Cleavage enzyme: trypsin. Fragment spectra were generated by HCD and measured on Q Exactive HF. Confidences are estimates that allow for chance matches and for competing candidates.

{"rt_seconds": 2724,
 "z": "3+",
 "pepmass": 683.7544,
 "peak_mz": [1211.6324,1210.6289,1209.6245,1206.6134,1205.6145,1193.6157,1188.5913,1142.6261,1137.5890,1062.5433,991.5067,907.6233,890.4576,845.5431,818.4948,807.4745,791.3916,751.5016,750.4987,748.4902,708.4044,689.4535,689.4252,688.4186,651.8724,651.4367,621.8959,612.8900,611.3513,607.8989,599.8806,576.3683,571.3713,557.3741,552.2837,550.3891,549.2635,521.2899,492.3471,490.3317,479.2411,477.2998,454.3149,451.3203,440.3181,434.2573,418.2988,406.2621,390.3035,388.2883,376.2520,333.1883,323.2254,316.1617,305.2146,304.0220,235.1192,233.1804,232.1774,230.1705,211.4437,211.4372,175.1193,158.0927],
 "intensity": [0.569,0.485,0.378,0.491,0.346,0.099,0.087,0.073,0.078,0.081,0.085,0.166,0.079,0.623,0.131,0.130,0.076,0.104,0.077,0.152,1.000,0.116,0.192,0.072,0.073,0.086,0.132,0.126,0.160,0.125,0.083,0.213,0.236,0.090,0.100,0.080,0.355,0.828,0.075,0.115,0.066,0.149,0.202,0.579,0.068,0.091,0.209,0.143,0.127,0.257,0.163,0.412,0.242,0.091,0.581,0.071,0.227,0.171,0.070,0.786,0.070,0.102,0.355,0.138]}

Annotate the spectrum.
y1	451.3203
y2	611.3513
y3	708.4044
y4	807.4745
y7	1142.6261
b1	418.2988
b3	907.6233
b3^2	454.3149
b5^2	571.3713
b6^2	621.8959
b6-18^2	612.8900
a1	390.3035
whole tag	305.2146

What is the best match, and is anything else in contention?
[TMTpro]-IGK[TMTpro]PHTVPC[Carbamidomethyl]K[TMTpro] (confidence 0.99)

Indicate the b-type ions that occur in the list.
b1, b3, b5 and b6.